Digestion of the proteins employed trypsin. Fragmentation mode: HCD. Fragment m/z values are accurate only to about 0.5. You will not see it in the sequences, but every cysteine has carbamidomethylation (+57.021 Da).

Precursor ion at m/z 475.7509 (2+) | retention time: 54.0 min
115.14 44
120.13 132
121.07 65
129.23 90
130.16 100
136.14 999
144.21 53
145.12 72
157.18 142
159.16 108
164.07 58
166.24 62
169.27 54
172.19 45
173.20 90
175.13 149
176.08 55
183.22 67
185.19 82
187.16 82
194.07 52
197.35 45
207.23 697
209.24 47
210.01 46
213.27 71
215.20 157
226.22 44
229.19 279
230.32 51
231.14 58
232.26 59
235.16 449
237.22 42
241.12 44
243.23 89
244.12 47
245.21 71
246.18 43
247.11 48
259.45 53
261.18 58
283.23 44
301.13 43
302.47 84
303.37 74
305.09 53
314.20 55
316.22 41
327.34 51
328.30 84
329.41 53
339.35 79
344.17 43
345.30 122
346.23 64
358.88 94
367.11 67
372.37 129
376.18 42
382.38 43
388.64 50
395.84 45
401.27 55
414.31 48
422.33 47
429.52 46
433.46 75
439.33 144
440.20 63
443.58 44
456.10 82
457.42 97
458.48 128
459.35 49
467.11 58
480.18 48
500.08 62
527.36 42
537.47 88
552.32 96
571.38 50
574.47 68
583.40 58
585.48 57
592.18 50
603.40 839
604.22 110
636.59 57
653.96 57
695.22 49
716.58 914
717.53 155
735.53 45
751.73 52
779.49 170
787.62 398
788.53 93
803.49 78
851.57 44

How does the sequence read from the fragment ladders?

The precursor is at m/z 475.7509, its charge is 2+, and its neutral mass is 949.487 Da.

y series from the C-terminal end, starting value H2O + H+ (19.018):
y1 175.13: +156.11 = R
y2 232.26: +57.13 = G
y3 345.30: +113.04 = L/I
y5 603.40: +258.10 = a mass that would fit E + E
y6 716.58: +113.18 = L/I
y7 787.62: +71.04 = A
How far from the last y ion to MH+? 162.87 = Y

Combined: YAL<gap 258.10>LGR. These steps give only the mass of each gap. Any L could be I.

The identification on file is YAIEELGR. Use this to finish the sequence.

258.10 = EE (calculated 258.085)
Calculated mass 949.487 Da; observed 949.487 Da.

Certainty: near certain, 99%
Explained peaks:
m/z 716.58: y6
m/z 603.40: y5
m/z 207.23: a2
m/z 235.16: b2
m/z 787.62: y7
m/z 215.20: y2-NH3
m/z 717.53: y6+i
m/z 175.13: y1
m/z 157.18: y1-H2O
m/z 345.30: y3
m/z 604.22: y5+i
m/z 358.88: y6^2
m/z 788.53: y7+i
m/z 302.47: y5^2
m/z 328.30: y3-NH3
m/z 232.26: y2